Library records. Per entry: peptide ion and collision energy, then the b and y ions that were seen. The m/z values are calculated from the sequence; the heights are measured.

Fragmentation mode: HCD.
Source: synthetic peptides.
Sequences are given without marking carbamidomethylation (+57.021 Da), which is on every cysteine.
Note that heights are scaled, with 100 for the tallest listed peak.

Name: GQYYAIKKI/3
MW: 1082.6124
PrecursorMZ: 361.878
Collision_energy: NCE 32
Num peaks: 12
132.102 19 y(1)
186.087 35 b(2)
251.192 5 y(4)(2+)
260.197 100 y(2)
286.710 24 y(5)(2+)
349.151 4 b(3)
368.242 31 y(6)(2+)
388.292 96 y(3)
449.773 8 y(7)(2+)
501.376 28 y(4)
572.413 71 y(5)
735.476 22 y(6)

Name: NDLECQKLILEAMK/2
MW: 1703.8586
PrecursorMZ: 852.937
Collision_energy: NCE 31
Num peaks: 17
147.113 87 y(1)
230.077 100 b(2)
278.153 66 y(2)
343.161 54 b(3)
349.190 64 y(3)
472.204 39 b(4)
591.317 77 y(5)
681.860 54 y(11)(2+)
704.401 59 y(6)
738.402 90 y(12)(2+)
817.485 51 y(7)
1001.472 53 b(8)
1114.556 55 b(9)
1227.640 41 b(10)
1233.669 61 y(10)
1356.683 33 b(11)
1362.712 64 y(11)

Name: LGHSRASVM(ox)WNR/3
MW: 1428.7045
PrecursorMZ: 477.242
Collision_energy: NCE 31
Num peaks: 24
171.113 9 b(2)
175.119 21 y(1)
276.156 4 b(5)(2+)
289.162 8 y(2)
308.172 14 b(3)
311.642 3 y(4)(2+)
311.675 2 b(6)(2+)
355.191 13 b(7)(2+)
404.725 10 b(8)(2+)
440.211 19 y(7)(2+)
475.241 34 y(3)
478.243 9 b(9)(2+)
518.261 8 y(8)(2+)
561.777 97 y(9)(2+)
571.282 4 b(10)(2+)
622.277 18 y(4)
628.304 2 b(11)(2+)
630.307 33 y(10)(2+)
658.817 100 y(11)(2+)
709.374 7 b(7)
721.345 4 y(5)
808.442 5 b(8)
879.414 2 y(7)
955.478 1 b(9)

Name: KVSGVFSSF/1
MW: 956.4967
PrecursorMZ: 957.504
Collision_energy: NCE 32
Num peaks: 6
315.203 28 b(3)
471.293 100 b(5)
487.219 16 y(4)
618.361 71 b(6)
705.393 47 b(7)
792.425 39 b(8)

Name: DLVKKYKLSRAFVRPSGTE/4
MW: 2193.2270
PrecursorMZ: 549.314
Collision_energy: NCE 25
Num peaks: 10
148.060 56 y(1)
229.118 29 b(2)
438.271 8 b(7)(2+)
580.325 15 y(15)(3+)
603.815 6 y(11)(2+)
623.023 38 y(16)(3+)
649.383 5 b(17)(3+)
656.046 100 y(17)(3+)
660.357 24 y(12)(2+)
683.065 35 b(18)(3+)

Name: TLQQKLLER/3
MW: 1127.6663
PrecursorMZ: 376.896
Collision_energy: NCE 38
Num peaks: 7
175.119 98 y(1)
215.139 16 b(2)
304.162 31 y(2)
417.246 88 y(3)
530.330 100 y(4)
658.425 60 y(5)
786.483 30 y(6)

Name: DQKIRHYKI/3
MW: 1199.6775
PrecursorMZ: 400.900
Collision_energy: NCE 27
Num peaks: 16
132.102 43 y(1)
244.093 21 b(2)
260.197 15 y(2)
358.714 15 y(5)(2+)
389.720 11 b(6)(2+)
415.256 30 y(6)(2+)
423.260 10 y(3)
479.303 100 y(7)(2+)
485.272 6 b(4)
535.299 39 b(8)(2+)
543.333 13 y(8)(2+)
641.373 6 b(5)
716.420 17 y(5)
778.432 10 b(6)
829.504 6 y(6)
941.495 9 b(7)

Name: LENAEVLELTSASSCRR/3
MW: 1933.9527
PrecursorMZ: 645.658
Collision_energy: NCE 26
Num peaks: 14
175.119 13 y(1)
243.134 31 b(2)
333.161 3 y(5)(2+)
357.177 6 b(3)
428.214 4 b(4)
519.261 5 y(9)(2+)
557.257 4 b(5)
583.783 4 y(10)(2+)
640.325 28 y(11)(2+)
689.859 30 y(12)(2+)
754.380 28 y(13)(2+)
789.899 26 y(14)(2+)
846.920 100 y(15)(2+)
911.442 33 y(16)(2+)

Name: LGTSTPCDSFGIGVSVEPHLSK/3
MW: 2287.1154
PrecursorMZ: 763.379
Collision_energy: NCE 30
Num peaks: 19
147.113 13 y(1)
171.113 14 b(2)
234.145 11 y(2)
272.160 14 b(3)
347.229 11 y(3)
448.745 5 y(8)(2+)
460.240 9 b(5)
484.288 10 y(4)
526.790 3 y(10)(2+)
581.341 92 y(5)
710.383 30 y(6)
809.452 22 y(7)
832.351 5 b(8)
896.484 100 y(8)
914.949 63 y(17)(2+)
995.552 21 y(9)
1052.573 89 y(10)
1123.472 19 b(11)
1222.679 16 y(12)

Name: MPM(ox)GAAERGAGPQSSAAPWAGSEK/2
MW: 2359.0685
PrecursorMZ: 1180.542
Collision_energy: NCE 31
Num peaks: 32
147.113 4 y(1)
276.155 3 y(2)
363.187 9 y(3)
420.209 33 y(4)
491.246 29 y(5)
677.325 7 y(6)
704.274 3 b(7)
758.338 4 b(16)(2+)
774.378 100 y(7)
793.856 8 b(17)(2+)
828.908 3 y(17)(2+)
845.415 21 y(8)
860.375 3 b(8)
916.452 10 y(9)
928.948 4 y(19)(2+)
988.434 6 b(10)
992.977 6 y(21)(2+)
999.451 3 b(21)(2+)
1003.484 8 y(10)
1045.455 4 b(11)
1066.495 5 y(22)(2+)
1090.516 6 y(11)
1107.489 3 b(23)(2+)
1115.021 11 y(23)(2+)
1270.567 3 b(13)
1315.628 5 y(13)
1372.649 8 y(14)
1444.631 5 b(15)
1500.708 3 y(16)
1515.668 8 b(16)
1586.705 35 b(17)
1656.809 3 y(17)

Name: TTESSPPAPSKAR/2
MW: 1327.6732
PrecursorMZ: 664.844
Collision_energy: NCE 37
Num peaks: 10
203.103 10 b(2)
363.716 19 y(7)(2+)
412.243 61 y(8)(2+)
558.336 16 y(5)
629.373 8 y(6)
726.426 45 y(7)
823.478 100 y(8)
910.510 25 y(9)
997.543 13 y(10)
1126.585 13 y(11)

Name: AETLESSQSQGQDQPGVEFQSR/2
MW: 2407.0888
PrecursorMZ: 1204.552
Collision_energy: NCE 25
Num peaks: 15
175.119 7 y(1)
262.151 20 y(2)
390.210 9 y(3)
537.278 21 y(4)
631.293 9 b(6)
666.321 32 y(5)
919.463 100 y(8)
933.416 14 b(9)
1047.522 15 y(9)
1061.475 6 b(10)
1118.496 8 b(11)
1162.549 15 y(10)
1347.629 24 y(12)
1489.640 13 b(14)
1562.719 15 y(14)

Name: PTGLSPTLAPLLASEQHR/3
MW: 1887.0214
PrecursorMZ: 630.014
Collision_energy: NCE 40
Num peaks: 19
175.119 86 y(1)
199.108 44 b(2)
256.129 30 b(3)
364.178 10 y(6)(2+)
369.213 17 b(4)
420.720 8 y(7)(2+)
440.236 35 y(3)
456.245 48 b(5)
525.788 16 y(9)(2+)
569.279 9 y(4)
654.346 33 b(7)
656.311 56 y(5)
727.348 100 y(6)
767.430 15 b(8)
838.467 26 b(9)
840.432 77 y(7)
953.516 29 y(8)
1050.569 97 y(9)
1121.606 14 y(10)